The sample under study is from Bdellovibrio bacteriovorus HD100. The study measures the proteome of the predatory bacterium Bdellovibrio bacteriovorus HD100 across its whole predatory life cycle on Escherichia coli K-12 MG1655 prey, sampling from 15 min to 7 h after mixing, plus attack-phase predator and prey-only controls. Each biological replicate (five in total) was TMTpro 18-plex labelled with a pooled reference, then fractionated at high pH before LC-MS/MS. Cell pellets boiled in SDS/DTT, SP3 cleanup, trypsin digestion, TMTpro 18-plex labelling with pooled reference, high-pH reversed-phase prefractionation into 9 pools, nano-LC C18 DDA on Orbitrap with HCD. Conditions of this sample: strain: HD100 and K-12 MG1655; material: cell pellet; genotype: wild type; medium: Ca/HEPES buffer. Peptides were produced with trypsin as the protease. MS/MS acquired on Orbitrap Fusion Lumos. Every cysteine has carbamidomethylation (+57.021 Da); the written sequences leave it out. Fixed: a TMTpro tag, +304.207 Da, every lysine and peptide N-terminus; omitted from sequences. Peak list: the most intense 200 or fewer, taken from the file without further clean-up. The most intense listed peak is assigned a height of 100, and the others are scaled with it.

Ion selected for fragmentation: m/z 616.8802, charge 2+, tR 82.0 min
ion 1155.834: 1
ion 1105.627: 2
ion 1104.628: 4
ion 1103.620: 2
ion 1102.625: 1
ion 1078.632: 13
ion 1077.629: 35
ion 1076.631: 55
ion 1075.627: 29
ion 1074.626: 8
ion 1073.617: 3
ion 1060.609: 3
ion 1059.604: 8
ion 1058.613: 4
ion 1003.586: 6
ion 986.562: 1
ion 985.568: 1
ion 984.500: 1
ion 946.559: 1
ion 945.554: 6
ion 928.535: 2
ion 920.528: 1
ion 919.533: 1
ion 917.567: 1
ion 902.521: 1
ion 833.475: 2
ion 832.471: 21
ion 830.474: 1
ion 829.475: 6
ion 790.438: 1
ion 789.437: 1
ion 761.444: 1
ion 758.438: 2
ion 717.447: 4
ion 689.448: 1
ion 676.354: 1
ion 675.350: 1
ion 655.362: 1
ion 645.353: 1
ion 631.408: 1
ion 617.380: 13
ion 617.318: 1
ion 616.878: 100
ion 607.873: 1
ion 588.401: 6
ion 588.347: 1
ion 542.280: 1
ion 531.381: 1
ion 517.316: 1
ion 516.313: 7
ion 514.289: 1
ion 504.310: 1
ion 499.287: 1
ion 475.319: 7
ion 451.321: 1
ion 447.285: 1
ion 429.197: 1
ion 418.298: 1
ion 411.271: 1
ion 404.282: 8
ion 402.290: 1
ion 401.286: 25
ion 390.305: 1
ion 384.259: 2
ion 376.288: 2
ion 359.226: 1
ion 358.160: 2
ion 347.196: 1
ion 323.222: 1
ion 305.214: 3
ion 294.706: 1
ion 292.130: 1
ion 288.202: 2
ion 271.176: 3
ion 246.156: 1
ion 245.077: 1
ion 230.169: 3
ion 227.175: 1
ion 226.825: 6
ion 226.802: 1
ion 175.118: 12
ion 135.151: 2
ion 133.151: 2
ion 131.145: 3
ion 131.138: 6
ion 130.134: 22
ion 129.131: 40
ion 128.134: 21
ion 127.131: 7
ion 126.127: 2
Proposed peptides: {"VAIEDLLR": "99%"}
Theoretical neutral mass: 1231.7461 Da; Explained intensity: 63%; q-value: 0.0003; Source protein: Adventurous gliding motility protein U (Bd2374, Q6MKL4); Protein's organism: Bdellovibrio bacteriovorus; Order not fixed by the main ion series: none
Fragment ions:
- y1+, 175.118
- y2+, 288.202
- y3+, 401.286
- y4+, 516.313
- y5+, 645.353
- y6+, 758.438
- y7+, 829.475
- b1+, 404.282
- b2+, 475.319
- b3+, 588.401
- b4+, 717.447
- b5+, 832.471
- b6+, 945.554
- y2-NH3+, 271.176
- y3-NH3+, 384.259
- y4-NH3+, 499.287
- a1+, 376.288
- a4+, 689.448
- precursor-H2O++, 607.873
- precursor++, 616.878
- int(LL), 227.175
- int(ED), 245.077
- int(IED), 358.160
- int(AIED), 429.197
- cleaved tag, 305.214
- reporter, 126.127
- reporter, 127.131
- reporter, 128.134
- reporter, 129.131
- reporter, 130.134
- reporter, 131.138
- reporter, 131.145
- reporter, 133.151
- reporter, 135.151
- y3+ iso1, 402.290
- y4+ iso1, 517.316
- precursor++ iso1, 617.380
- y7+ iso1, 830.474
- b5+ iso1, 833.475
- b6+ iso1, 946.559